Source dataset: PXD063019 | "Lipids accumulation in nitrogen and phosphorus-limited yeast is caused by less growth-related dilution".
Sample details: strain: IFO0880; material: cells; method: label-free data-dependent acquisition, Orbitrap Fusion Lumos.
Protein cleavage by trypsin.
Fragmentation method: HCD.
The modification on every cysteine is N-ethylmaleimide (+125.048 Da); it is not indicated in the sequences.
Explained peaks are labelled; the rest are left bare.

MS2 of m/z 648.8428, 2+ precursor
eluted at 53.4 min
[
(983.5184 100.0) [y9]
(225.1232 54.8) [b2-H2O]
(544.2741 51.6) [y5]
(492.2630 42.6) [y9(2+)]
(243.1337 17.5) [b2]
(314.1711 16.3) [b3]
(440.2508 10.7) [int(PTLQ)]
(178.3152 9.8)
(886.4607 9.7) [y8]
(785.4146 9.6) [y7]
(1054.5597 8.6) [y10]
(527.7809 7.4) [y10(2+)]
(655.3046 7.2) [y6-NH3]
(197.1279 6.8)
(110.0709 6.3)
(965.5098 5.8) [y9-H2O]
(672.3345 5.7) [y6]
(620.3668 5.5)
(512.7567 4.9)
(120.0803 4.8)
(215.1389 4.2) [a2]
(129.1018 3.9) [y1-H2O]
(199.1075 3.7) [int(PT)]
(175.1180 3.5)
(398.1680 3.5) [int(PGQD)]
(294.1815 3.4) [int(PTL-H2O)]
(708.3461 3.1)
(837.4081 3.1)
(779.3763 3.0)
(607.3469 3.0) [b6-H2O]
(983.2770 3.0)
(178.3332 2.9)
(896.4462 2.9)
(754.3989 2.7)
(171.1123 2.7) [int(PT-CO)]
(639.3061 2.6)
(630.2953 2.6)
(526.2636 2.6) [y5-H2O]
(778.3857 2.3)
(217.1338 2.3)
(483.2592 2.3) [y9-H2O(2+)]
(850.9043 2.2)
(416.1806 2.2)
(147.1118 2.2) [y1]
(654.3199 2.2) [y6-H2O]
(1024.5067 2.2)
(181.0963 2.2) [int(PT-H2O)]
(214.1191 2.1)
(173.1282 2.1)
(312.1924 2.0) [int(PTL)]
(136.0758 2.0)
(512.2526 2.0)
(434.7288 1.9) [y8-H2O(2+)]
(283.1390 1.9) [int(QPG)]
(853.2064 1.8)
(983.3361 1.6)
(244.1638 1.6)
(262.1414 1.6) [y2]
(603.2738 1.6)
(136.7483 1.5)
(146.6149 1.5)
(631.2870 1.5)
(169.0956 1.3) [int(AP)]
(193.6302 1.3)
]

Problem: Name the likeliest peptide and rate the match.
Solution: {"(ac)-SIAPTLQPGQDK": "99%"}

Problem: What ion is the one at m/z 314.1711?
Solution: m/z 314.1711: b3, the first 3 residues (SIA), charge 1+.

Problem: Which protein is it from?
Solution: fumarate hydratase (FGENESH: predicted gene_5.217, A0A0K3CHZ0, Rhodotorula toruloides), residues 2 to 13.

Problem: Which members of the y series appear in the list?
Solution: y1, y2, y5, y6, y7, y8, y9 and y10.